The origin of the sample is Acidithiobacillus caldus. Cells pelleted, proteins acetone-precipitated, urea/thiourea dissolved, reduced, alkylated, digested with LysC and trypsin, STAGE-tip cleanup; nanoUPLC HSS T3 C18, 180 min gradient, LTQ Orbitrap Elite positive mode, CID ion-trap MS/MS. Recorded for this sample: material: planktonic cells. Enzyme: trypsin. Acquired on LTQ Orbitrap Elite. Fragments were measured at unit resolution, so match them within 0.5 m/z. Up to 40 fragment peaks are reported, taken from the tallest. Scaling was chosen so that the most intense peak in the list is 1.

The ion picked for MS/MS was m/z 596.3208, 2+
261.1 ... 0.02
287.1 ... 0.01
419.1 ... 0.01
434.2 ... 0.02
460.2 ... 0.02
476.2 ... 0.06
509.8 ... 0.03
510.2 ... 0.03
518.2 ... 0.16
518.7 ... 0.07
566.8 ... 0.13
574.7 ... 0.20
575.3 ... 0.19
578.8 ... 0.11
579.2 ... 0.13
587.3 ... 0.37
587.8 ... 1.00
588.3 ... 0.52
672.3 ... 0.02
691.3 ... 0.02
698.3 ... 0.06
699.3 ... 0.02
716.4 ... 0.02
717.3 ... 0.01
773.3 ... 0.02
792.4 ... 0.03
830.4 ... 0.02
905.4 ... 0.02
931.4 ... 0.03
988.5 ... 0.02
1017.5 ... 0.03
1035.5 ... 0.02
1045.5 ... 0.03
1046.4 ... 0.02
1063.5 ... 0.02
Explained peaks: 476.2 = b3, 518.2 = y8(2+), 587.8 = precursor-18(2+), 698.3 = y6-18, 1035.5 = y8
Candidate peptides:
1. RYREQLGNR	good, 95%
Elemental formula: C49H82N20O15; Calculated monoisotopic mass: 1190.6269 Da; Precursor error: +0.2 ppm; Bonds covered: 2 of 8; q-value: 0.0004; Order not fixed by the main ion series: Y2-R3, E4-R9